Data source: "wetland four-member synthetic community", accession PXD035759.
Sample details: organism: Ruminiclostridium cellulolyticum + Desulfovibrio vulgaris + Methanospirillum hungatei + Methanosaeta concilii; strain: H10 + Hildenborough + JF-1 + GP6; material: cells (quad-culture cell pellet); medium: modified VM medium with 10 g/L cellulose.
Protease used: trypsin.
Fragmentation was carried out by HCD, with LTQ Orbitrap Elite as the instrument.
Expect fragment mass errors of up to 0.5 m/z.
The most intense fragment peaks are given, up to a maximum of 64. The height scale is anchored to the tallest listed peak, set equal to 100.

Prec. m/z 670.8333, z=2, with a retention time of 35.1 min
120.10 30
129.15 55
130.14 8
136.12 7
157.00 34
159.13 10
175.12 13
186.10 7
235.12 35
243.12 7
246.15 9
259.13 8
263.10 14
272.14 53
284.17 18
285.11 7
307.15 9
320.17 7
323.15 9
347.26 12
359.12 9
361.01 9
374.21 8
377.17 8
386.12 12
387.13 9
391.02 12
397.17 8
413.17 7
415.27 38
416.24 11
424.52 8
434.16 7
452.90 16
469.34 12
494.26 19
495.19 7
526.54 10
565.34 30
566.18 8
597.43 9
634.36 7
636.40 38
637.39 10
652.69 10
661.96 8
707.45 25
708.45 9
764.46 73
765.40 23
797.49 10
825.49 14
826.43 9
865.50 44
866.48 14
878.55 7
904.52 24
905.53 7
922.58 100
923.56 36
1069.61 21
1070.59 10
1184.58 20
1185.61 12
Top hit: GVDFGTGAAAFTAR
Match confidence: very strong, 99%
Modified residues: none
Formula: C59H89N17O19
Theoretical neutral mass: 1339.6521 Da
Precursor mass error: -0.0 ppm
Share of listed intensity explained: 67%
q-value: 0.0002
Source protein: cellulase (Ccel_1231, B8I0L2)
Residues: 366-379
Observed mass: 1339.652 Da
Residues the ladder does not order: G1-V2
Fragment assignments: 922.58 (y10); 764.46 (y8); 129.15 (a2); 272.14 (b3); 865.50 (y9); 636.40 (y6); 923.56 (y10 M+1); 157.00 (b2); 120.10 (F immonium); 565.34 (y5); 707.45 (y7); 904.52 (y10-H2O); 765.40 (y8 M+1); 1069.61 (y11); 1184.58 (y12); 494.26 (y4); 452.90 (y10-H2O(2+)); 866.48 (y9 M+1); 175.12 (y1); 347.26 (y3); 1185.61 (y12 M+1); 637.39 (y6 M+1); 1070.59 (y11 M+1); 708.45 (y7 M+1); 246.15 (y2); 566.18 (y5 M+1); 661.96 (prec-H2O(2+)); 634.36 (b7); 495.19 (y4 M+1)